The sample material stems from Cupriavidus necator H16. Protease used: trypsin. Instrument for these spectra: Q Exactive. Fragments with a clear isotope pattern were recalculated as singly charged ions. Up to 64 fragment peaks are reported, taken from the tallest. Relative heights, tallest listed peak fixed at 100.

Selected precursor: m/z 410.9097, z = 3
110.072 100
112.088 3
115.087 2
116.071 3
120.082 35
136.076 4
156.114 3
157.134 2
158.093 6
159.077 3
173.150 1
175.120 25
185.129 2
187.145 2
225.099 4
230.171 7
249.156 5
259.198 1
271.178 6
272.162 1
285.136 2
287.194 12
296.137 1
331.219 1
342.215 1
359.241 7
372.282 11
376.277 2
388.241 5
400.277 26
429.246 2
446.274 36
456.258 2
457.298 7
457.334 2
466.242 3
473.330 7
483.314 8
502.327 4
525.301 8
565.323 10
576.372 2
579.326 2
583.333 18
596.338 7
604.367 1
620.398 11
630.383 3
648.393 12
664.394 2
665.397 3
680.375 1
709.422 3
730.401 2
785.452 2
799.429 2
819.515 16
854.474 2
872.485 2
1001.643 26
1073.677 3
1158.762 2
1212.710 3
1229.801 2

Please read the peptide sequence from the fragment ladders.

Precursor m/z 410.9097 at 3+ works out to 1229.707 Da neutral mass.

y-ion ladder, read starting at the C-terminus, from H2O plus a proton (19.018):
y1 175.120: +156.102 = R
y3 359.241: +184.121 = possibly A + L/I
y4 446.274: +87.033 = S
y5 583.333: +137.059 = H
y6 730.401: +147.068 = F
Beyond the last y ion, up to the whole peptide (MH+): 500.31 = residues not identified by this step

b fragments, read from the N-terminus, starting with one proton (1.007):
b1 287.194: +286.187 = G with the terminal +229.16
b2 400.277: +113.083 = L/I
b4 648.393: +248.116 = possibly F + T
b5 785.452: +137.059 = H
b6 872.485: +87.033 = S
What is left from the last b ion to MH+ less water: 340.22 = residues not identified by this step

Between the cleavages of b 400.277 and y 730.401, by the precursor mass: 101.04 = T

Putting the steps together: (tmt)-GLTFHS[gap 184.121]R. This is not a full sequence. Mass does not tell L from I, so L stands for either.

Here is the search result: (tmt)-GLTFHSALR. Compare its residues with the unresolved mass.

AL accounts for the 184.121 gap (calc. 184.121).
Peptide mass: 1229.708 Da (calculated).

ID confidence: 99%
Assignments:
- 110.07: imm. H
- 112.09: imm. R-NH3
- 120.08: imm. F
- 157.13: internal-AL-CO
- 158.09: y1-NH3
- 159.08: internal-SA
- 175.12: y1
- 185.13: internal-AL
- 225.10: internal-HS
- 230.17: whole tag
- 259.20: a1
- 271.18: y2-NH3
- 272.16: internal-SAL
- 285.14: internal-FH
- 287.19: b1
- 296.14: internal-HSA
- 342.22: y3-NH3
- 359.24: y3
- 372.28: a2
- 400.28: b2
- 429.25: y4-NH3
- 446.27: y4
- 473.33: a3
- 483.31: b3-H2O
- 565.32: y5-H2O
- 583.33: y5
- 620.40: a4
- 630.38: b4-H2O
- 648.39: b4
- 730.40: y6
- 785.45: b5
- 854.47: b6-H2O
- 872.49: b6